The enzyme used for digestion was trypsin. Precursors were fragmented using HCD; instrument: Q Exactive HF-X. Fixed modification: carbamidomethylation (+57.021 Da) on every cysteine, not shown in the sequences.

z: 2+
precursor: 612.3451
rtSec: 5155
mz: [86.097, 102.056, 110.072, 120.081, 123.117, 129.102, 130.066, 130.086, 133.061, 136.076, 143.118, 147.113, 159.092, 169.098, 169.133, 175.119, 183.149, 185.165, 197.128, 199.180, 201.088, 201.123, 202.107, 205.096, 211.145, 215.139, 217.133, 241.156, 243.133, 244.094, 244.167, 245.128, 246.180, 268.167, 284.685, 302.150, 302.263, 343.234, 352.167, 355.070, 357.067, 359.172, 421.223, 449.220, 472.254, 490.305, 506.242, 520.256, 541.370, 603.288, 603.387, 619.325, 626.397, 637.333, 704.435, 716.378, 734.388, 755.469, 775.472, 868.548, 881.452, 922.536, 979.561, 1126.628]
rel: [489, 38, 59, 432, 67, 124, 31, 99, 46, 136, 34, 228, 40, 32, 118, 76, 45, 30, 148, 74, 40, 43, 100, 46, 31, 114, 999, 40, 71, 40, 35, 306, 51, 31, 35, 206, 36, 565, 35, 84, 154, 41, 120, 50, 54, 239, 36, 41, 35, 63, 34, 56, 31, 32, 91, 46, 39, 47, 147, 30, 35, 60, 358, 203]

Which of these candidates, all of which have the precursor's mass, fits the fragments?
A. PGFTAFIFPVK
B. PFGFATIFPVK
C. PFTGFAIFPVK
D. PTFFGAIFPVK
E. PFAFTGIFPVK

The answer is PFGFATIFPVK, option B. How many b and y ions does each candidate match? 10 for A, 16 for B, 10 for C, 8 for D and 10 for E.

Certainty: 0.99
What each peak is: {"imm. L/I": 86.10, "imm. F": 120.08, "y(1)-H2O": 129.10, "y(1)-NH3": 130.09, "y(1)": 147.11, "internal PV-CO": 169.13, "internal PV": 197.13, "internal FG": 205.10, "internal TI": 215.14, "a(2)": 217.13, "b(2)": 245.13, "y(2)": 246.18, "b(3)": 302.15, "y(3)": 343.23, "internal FGF": 352.17, "a(4)": 421.22, "b(4)": 449.22, "y(4)": 490.31, "b(5)": 520.26, "b(6)-H2O": 603.29, "y(5)": 603.39, "y(6)": 704.44, "b(7)-H2O": 716.38, "b(7)": 734.39, "y(7)": 775.47, "b(8)": 881.45, "y(8)": 922.54, "y(9)": 979.56, "y(10)": 1126.63}